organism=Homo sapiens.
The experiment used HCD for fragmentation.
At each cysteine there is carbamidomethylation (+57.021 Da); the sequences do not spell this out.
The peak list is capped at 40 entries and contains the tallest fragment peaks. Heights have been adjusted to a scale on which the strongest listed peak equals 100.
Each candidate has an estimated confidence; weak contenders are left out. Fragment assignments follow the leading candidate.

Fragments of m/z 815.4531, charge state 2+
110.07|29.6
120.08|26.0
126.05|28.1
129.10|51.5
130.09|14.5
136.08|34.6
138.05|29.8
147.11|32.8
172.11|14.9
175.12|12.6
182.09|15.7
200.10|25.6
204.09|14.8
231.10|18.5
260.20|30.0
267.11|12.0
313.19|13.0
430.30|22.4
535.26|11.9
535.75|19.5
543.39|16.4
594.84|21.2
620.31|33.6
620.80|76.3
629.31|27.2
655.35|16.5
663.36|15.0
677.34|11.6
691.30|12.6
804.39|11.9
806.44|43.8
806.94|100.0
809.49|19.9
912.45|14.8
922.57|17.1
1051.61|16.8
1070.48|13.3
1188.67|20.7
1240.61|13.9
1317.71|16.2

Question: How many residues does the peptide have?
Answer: The peptide is 14 residues long.

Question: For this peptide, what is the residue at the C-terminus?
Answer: It is lysine (K).

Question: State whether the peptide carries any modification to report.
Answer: No, none.

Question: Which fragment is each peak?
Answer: 147.11 [y1 +K], 260.20 [y2 +L], 430.30 [y4 +GL], 543.39 [y5 +L], 809.49 [y7 +HE], 922.57 [y8 +L], 1051.61 [y9 +E], 1188.67 [y10 +H], 594.84 [y10(2+)], 1317.71 [y11 +E], 200.10 [b2 +QA], 313.19 [b3 +I], 629.31 [b11(2+)], 129.10 [y1-18], 130.09 [y1-17], 182.09 [b2-18], 691.30 [b6-17], 804.39 [b7-17], 1070.48 [b9-17], 535.26 [b9-18(2+)], 535.75 [b9-17(2+)], 620.31 [b11-18(2+)], 620.80 [b11-17(2+)], 677.34 [b12-17(2+)], 172.11 [a2], 806.44 [parent-18(2+)], 806.94 [parent-17(2+)], 267.11 [internal-EH], 110.07 [imm H]

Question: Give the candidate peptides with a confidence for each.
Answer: QAIEHELHELGLLK (99%)

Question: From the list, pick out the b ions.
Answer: b2, b3 and b11.

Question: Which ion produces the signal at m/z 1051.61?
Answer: Peak at m/z 1051.61, assigned y9: the last 9 residues (ELHELGLLK), charge 1+.

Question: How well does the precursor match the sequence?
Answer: m/z calculated: 815.4516. Resulting error: +1.9 ppm.

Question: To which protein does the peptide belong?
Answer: Glutaminyl-peptide cyclotransferase (QPCT, Q16769), residues 272 to 285.